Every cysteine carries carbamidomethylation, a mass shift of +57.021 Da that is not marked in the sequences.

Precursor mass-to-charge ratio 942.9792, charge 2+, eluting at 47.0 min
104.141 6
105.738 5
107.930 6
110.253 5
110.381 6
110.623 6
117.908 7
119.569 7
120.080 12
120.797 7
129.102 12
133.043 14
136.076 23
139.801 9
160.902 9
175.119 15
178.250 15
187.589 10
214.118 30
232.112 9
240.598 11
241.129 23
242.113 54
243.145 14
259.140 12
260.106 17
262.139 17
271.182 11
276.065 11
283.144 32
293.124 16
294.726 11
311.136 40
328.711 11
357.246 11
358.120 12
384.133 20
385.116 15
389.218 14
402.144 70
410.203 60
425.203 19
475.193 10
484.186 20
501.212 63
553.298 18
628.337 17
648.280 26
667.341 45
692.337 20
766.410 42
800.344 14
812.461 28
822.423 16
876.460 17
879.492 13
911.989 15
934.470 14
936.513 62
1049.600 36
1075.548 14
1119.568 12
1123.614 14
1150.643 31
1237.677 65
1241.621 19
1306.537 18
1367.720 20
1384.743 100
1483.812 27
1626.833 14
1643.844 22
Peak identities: 262.139 -> y2 | 425.203 -> y3 | 553.298 -> y4 | 667.341 -> y5 | 766.410 -> y6 | 879.492 -> y7 | 936.513 -> y8 | 1049.600 -> y9 | 1150.643 -> y10 | 1237.677 -> y11 | 1384.743 -> y12 | 1483.812 -> y13 | 1643.844 -> y14 | 822.423 -> y14(2+) | 242.113 -> b2 | 402.144 -> b3 | 501.212 -> b4 | 648.280 -> b5 | 129.102 -> y1-H2O | 1367.720 -> y12-NH3 | 384.133 -> b3-H2O | 385.116 -> b3-NH3 | 484.186 -> b4-NH3 | 214.118 -> a2 | 934.470 -> p-NH3(2+) | 232.112 -> internal CV-CO | 243.145 -> internal NK | 260.106 -> internal CV | 120.080 -> imm(F) | 133.043 -> imm(C(cam)) | 136.076 -> imm(Y)
Candidate sequences:
  (+26.02)-NTCVFSTLGIVNKYDK (prob. 80%)
Precursor neutral mass: 1883.944 Da

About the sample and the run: The sample was obtained from Prevotella intermedia ATCC 25611 = DSM 20706. Digestion was done with trypsin. Data acquired on Orbitrap Fusion Lumos.